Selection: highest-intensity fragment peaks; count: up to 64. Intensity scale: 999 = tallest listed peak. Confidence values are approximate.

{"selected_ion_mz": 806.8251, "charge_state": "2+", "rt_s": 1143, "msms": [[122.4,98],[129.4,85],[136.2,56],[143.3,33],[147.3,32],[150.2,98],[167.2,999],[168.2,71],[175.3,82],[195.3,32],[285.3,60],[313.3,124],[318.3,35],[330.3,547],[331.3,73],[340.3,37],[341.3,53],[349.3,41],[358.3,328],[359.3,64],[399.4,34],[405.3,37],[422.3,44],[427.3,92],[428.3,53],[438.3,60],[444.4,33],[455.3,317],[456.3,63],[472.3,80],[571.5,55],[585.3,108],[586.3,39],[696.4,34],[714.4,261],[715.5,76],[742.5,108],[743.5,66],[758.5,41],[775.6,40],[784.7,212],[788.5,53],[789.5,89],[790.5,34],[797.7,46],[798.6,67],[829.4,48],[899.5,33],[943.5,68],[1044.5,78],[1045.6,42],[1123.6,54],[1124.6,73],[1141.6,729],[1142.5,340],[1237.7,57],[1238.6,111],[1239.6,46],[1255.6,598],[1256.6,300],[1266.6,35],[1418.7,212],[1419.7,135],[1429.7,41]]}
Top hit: (+57.02)-HYNPTNDEYSC(+57.02)R - tentative; H(+57.02)YNPTNDEYSC(+57.02)R - tentative
Taxon: Exaiptasia diaphana; Neutral mass: 1611.636 Da
Annotation, taking the likeliest candidate: y1 at 175.3, y3 at 422.3, y4 at 585.3, y5 at 714.4, y6 at 829.4, y7 at 943.5, y8 at 1044.5, y9 at 1141.6, y9++ at 571.5, y10 at 1255.6, y11 at 1418.7, b1 at 195.3, b2 at 358.3, b3 at 472.3, b6 at 784.7, b7 at 899.5, y2-NH3 at 318.3, y3-NH3 at 405.3, y5-H2O at 696.4, y9-H2O at 1123.6, y9-NH3 at 1124.6, y10-H2O at 1237.7, y10-NH3 at 1238.6, b2-H2O at 340.3, b2-NH3 at 341.3, b3-NH3 at 455.3, a1 at 167.2, a2 at 330.3, a3 at 444.4, immonium Y at 136.2, b2 isotope at 359.3, b3-NH3 isotope at 456.3, y4 isotope at 586.3, y5 isotope at 715.5, y8 isotope at 1045.6, y9 isotope at 1142.5, y10-NH3 isotope at 1239.6, y10 isotope at 1256.6, y11 isotope at 1419.7

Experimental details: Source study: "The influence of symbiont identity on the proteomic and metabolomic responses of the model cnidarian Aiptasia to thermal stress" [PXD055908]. This sample is of Exaiptasia diaphana origin. Experimental condition: material: host tissue fraction (symbionts removed). The protease used was trypsin. For these measurements the instrument was Orbitrap Fusion Lumos and fragmentation was done by HCD. Low-resolution MS/MS; allow 0.5 m/z on fragment masses.